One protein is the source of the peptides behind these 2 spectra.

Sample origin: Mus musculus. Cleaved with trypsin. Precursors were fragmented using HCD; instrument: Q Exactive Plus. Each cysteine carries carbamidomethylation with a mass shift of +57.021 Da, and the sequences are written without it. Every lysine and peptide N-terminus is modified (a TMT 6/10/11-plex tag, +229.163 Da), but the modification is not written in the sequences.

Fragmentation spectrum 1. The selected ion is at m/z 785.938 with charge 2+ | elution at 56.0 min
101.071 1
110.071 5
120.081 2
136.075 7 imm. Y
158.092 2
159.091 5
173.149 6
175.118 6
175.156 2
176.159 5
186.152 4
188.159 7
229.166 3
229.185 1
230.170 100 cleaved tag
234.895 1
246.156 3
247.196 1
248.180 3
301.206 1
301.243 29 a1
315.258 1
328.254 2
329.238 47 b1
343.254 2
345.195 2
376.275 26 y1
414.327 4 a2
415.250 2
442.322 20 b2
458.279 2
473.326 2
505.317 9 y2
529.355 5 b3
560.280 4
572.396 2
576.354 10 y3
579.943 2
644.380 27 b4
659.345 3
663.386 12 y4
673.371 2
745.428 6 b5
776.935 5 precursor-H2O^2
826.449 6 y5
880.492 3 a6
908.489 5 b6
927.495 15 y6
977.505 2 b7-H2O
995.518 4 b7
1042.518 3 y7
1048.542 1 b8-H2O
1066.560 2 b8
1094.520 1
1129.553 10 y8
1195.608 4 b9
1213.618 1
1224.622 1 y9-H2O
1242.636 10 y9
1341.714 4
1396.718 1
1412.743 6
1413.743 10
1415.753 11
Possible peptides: {"VLSDTYSAEK": 0.99}

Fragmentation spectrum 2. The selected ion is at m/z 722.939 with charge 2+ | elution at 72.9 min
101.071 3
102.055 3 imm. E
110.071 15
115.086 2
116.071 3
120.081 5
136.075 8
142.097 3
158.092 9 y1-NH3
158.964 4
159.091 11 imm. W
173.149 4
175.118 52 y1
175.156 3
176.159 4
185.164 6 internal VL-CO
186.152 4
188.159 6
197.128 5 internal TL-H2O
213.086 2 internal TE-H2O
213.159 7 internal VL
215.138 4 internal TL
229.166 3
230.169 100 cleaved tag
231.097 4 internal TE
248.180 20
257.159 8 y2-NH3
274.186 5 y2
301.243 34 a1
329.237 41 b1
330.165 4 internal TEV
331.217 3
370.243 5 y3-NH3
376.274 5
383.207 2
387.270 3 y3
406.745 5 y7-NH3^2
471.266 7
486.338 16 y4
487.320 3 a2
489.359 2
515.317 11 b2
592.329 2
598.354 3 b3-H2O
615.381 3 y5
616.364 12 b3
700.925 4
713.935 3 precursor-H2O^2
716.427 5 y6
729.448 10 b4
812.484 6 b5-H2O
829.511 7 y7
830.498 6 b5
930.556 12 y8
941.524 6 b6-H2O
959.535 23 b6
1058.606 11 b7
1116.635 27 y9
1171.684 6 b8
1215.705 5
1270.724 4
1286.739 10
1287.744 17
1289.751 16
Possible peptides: {"VWTLTEVLVR": 0.99}

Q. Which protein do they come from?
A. HAUS augmin-like complex subunit 4 (Haus4, Q8BFT2).

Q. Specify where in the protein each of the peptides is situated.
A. VWTLTEVLVR (199-208), VLSDTYSAEK (286-295).

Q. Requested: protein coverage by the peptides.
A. 20 of 363 residues; coverage 6%.